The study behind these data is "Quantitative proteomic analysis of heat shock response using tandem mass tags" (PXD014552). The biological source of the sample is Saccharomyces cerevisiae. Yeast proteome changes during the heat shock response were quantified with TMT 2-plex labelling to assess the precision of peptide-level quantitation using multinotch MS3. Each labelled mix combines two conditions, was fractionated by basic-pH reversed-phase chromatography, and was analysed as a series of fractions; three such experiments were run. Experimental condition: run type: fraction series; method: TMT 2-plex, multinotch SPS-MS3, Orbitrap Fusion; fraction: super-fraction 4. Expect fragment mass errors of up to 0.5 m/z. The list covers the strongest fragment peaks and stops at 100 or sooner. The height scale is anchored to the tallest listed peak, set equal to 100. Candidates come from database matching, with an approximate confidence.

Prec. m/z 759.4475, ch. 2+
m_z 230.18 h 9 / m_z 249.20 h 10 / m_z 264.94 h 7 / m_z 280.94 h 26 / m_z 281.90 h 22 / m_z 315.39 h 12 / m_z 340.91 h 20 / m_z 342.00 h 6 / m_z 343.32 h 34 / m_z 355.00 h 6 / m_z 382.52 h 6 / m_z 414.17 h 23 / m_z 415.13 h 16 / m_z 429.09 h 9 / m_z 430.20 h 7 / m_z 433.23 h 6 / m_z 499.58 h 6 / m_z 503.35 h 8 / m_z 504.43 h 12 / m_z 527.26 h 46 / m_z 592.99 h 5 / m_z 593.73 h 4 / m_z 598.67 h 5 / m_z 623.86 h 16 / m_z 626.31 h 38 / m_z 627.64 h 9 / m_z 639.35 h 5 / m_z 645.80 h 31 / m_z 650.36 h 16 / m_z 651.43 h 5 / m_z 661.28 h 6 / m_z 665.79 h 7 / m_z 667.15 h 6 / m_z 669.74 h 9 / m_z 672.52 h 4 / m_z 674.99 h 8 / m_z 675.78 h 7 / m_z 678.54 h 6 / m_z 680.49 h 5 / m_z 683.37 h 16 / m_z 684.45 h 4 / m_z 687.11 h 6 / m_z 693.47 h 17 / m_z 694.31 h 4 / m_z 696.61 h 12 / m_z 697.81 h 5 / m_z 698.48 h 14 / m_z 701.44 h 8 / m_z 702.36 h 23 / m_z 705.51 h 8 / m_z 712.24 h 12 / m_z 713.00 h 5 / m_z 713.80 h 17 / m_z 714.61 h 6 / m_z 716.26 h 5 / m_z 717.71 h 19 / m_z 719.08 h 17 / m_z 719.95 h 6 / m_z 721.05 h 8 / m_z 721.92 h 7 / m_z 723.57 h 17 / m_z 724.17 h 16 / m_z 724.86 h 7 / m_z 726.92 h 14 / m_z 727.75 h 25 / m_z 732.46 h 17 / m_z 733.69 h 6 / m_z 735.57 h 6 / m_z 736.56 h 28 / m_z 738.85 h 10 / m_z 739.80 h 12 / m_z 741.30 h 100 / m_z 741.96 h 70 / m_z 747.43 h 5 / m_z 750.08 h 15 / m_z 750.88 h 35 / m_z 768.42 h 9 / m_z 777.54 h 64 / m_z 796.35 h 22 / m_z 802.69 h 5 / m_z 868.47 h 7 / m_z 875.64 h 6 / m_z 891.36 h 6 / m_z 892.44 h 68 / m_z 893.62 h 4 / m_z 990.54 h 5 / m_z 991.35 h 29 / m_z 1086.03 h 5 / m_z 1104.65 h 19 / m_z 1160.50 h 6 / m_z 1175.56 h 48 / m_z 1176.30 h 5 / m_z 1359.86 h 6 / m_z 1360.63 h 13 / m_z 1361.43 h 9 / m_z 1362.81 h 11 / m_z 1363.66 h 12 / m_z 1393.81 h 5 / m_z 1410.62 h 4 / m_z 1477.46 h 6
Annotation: y2 at 433.23 | y4 at 650.36 | y7 at 892.44 | y8 at 991.35 | y9 at 1104.65 | y10 at 1175.56 | b1 at 343.32 | b2 at 414.17 | b3 at 527.26 | b4 at 626.31 | b5 at 683.37 | b7 at 868.47 | y4 isotope at 651.43 | b5 isotope at 684.45 | y7 isotope at 893.62
Interpretation: [TMT6plex]-IALVGANGC[Carbamidomethyl]GK[TMT6plex], firm, 99%
Matched intensity: 25%
Species: Saccharomyces cerevisiae